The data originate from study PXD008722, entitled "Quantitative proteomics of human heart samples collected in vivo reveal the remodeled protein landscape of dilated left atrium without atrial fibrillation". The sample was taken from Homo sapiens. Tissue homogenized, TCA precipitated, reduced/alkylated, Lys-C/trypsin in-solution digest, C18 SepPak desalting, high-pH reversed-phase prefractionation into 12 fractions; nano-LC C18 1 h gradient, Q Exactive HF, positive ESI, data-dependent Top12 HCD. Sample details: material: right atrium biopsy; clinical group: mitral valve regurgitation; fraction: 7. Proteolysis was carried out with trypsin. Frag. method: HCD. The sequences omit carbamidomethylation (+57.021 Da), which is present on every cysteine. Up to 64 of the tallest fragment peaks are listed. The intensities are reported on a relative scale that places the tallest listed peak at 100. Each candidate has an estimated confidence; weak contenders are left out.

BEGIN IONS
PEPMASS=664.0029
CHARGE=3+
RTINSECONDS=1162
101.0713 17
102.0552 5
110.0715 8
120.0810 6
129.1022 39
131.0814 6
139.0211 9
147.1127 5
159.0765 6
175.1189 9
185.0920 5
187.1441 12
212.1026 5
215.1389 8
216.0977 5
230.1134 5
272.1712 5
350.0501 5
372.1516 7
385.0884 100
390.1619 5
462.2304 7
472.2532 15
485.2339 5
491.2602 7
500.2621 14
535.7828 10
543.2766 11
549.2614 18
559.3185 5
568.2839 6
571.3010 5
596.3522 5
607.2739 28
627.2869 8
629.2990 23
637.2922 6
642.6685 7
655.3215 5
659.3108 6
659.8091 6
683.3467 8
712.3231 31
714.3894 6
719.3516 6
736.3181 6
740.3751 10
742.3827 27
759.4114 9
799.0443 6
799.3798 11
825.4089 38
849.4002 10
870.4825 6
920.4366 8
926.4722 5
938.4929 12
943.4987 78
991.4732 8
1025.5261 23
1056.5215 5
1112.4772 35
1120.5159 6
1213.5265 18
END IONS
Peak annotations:
ion	m/z
y1-H2O	129.1022
y5	607.2739
b7	742.3827
b6	629.2990
immonium Q	101.0713
b5	500.2621
y5-CH4SO	543.2766
y7	849.4002
b10^2	535.7828
y9	991.4732
y8	920.4366
parent-CH4SO^3	642.6685
b9-H2O^2	491.2602
a7	714.3894
y6	736.3181
y10	1120.5159
b8	870.4825
y1	147.1127
y10-CH4SO	1056.5215
b11^2	571.3010
immonium E	102.0552
Peptide call: GRTGQELKEAALEPSM(ox)EK
Confidence: 99%
Chemical formula: C82H140N24O31S
Error: +1.6 ppm
Intensity explained: 30%
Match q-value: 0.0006
Protein: Growth hormone-inducible transmembrane protein (GHITM, Q9H3K2)
Organism: Homo sapiens
Precursor neutral mass: 1988.987 Da
Order not shown by the fragments: G1-Q5, P14-E17